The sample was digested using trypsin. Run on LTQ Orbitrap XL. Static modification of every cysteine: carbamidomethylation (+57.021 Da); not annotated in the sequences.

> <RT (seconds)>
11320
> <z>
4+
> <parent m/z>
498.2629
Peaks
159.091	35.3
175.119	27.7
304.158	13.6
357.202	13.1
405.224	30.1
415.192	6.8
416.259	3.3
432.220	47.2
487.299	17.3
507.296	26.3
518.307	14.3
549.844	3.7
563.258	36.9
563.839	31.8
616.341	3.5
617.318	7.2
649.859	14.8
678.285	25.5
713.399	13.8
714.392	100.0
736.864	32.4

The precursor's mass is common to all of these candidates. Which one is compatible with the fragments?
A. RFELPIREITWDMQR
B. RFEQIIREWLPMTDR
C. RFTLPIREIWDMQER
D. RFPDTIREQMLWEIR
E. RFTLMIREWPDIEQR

C, sequence RFTLPIREIWDMQER. The counts of b and y ions that match are 1 for A, 1 for B, 11 for C, 1 for D and 5 for E.

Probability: 0.99
Explained peaks: immonium W at 159.091, y1+ at 175.119, y2+ at 304.158, b3+ at 405.224, y3-NH3+ at 415.192, y3+ at 432.220, b8++ at 507.296, b4+ at 518.307, y4+ at 563.258, b9++ at 563.839, y5+ at 678.285, b11++ at 714.392, y11++ at 736.864